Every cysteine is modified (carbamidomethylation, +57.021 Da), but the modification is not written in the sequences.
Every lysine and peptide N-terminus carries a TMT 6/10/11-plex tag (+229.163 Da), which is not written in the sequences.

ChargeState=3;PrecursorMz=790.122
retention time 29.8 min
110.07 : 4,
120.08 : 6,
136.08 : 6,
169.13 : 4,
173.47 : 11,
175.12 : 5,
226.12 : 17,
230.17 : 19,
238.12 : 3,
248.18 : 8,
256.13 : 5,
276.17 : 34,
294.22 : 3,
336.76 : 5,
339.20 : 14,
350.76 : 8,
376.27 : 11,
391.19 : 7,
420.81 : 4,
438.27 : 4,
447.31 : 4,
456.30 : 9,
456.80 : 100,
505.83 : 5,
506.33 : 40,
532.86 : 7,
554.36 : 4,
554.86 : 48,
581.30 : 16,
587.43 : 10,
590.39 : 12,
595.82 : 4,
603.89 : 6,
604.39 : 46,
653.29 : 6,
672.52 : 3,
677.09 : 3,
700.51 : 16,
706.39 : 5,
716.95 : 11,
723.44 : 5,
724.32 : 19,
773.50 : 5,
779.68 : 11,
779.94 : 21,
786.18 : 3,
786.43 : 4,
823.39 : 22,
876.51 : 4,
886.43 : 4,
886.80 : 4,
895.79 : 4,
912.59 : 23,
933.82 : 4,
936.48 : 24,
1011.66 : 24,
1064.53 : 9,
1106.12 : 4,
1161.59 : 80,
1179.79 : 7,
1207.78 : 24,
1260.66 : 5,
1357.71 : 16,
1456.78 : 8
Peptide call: KIPDVPVPQLVAFDDTR
P(correct): 0.99
Other candidates: none
Mods: only the fixed ones
Chemical formula: C103[13C]8H180N24[15N]2O30
Calculated monoisotopic mass: 2367.3568 Da
Source protein: Aminoglycoside phosphotransferase domain-containing protein (CTHT_0039690, G0S4C5)
Protein positions: 101-117
Protein's organism: Chaetomium thermophilum
Order not fixed by the main ion series: P3-D4, F13-D14
Peak labels:
456.80,b4++
1161.59,y10
554.86,b6++
604.39,b7++
506.33,b5++
276.17,y2
1011.66,b5
1207.78,b7
936.48,y8
912.59,b4
823.39,y7
230.17,tag ion
724.32,y6
226.12,internal-PQ
581.30,y10++
1357.71,y12
700.51,b2
339.20,internal-PQL
716.95,b9++
587.43,b1
1064.53,y9
1456.78,y13
350.76,b2++
391.19,y3
1179.79,a7
653.29,y5
120.08,immonium F
1260.66,y11
175.12,y1
773.50,b10++
438.27,internal-VPQL
294.22,b1++
672.52,a2

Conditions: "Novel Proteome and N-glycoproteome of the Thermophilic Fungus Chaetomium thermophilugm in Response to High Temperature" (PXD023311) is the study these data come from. Species of origin: Thermochaetoides thermophila. Recorded for this sample: strain: CGMCC 3.17990; material: mycelium; medium: CCM medium; time: 3 days growth; temperature: 30, 50 and 55 °C mixed in one TMT set; fraction: 11. Enzymatic digestion was performed using trypsin. Run on Q Exactive Plus, fragmented with HCD.